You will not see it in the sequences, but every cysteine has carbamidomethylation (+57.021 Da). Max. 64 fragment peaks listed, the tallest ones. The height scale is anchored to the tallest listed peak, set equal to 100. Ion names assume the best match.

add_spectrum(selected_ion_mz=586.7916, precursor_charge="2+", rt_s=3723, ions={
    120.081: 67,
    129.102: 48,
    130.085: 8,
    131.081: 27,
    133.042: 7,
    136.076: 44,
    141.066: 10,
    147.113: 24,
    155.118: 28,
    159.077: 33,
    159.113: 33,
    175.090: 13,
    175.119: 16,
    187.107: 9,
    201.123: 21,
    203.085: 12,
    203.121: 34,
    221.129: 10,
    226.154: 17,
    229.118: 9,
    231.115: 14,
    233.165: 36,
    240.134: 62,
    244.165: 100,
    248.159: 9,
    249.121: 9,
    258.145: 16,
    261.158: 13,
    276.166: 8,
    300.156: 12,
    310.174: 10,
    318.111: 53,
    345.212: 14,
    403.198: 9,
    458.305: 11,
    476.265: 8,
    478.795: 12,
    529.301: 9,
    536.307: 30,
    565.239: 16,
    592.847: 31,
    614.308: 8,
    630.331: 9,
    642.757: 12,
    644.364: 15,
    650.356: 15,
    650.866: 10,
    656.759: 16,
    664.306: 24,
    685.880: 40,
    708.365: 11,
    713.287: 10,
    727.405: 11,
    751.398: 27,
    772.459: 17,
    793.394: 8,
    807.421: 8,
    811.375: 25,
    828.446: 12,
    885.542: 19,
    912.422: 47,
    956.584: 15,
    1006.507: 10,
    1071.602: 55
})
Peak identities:
y1 +R	175.119
y2 +T	276.166
y4 +CE	565.239
y5 +V	664.306
y6 +F	811.375
y7 +T	912.422
b2 +LF	261.158
a2	233.165
immonium F	120.081
immonium C(cam)	133.042
Match: LFTFVCETR (99%)
Formula: C53H81N13O15S; Intensity explained: 19%; Precursor neutral mass: 1171.569 Da; Order not fixed by the main ion series: L1-F2, C6-E7
Another precursor seems to contribute: ASVMADIDALKADITPK, charge 3, m/z 586.98; its peaks: y1 147.113, b2 159.077, y2 244.165, b3 258.145, y3 345.212, y6 644.364, y7 772.459, y8 885.542, y10 1071.602

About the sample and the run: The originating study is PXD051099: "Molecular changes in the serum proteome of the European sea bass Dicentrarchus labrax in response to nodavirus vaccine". Species sampled: Dicentrarchus labrax. Experimental condition: material: blood serum. Protein cleavage by trypsin. The mass spectrometer used for acquisition was Orbitrap Exploris 480.